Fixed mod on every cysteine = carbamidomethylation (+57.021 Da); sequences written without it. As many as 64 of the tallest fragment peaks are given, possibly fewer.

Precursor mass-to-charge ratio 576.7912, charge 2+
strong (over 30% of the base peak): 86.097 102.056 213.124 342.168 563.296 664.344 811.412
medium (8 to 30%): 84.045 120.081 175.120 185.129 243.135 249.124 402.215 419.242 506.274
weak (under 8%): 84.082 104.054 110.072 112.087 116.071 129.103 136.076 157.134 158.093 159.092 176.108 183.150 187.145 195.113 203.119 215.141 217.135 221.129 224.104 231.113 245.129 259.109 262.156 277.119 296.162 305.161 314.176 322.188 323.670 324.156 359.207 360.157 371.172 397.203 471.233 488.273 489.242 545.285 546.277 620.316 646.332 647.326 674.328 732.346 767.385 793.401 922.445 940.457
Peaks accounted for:
175.120: y1+ +R
322.188: y2+ +F
419.242: y3+ +P
506.274: y4+ +S
563.296: y5+ +G
664.344: y6+ +T
811.412: y7+ +F
940.457: y8+ +E
213.124: b2+ +(+27.99)-AL
342.168: b3+ +E
158.093: y1-NH3+
305.161: y2-NH3+
402.215: y3-NH3+
545.285: y5-H2O+
646.332: y6-H2O+
323.670: y6-H2O++
793.401: y7-H2O+
397.203: y7-H2O++
922.445: y8-H2O+
195.113: b2-H2O+
324.156: b3-H2O+
185.129: a2+
215.141: internal-LE-CO
217.135: internal-PF-CO
221.129: internal-FT-CO
231.113: internal-FT-H2O
243.135: internal-LE
245.129: internal-PF
249.124: internal-FT
259.109: internal-EF-H2O
277.119: internal-EF
84.045: imm(E-H2O)
86.097: imm(L/I)
102.056: imm(E)
112.087: imm(R-NH3)
120.081: imm(F)
Assignment: (+27.99)-ALEFTGSPFR, 85%
Modified residues: formylation on the N-terminus; Molecular formula: C53H77N13O16; Cleavages seen: 8 of 9; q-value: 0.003; Precursor neutral mass: 1151.568 Da; Order not fixed by the main ion series: A1-L2

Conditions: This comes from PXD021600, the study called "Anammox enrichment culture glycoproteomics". Species listed for the study: Candidatus Kuenenia stuttgartensis and Candidatus Brocadia sapporoensis. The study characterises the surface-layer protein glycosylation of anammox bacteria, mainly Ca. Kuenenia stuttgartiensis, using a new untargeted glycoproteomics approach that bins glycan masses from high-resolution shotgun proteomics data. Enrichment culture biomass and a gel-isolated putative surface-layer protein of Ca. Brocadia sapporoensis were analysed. Proteolytic enzyme: trypsin. The instrument was Q Exactive, and the fragmentation method was HCD.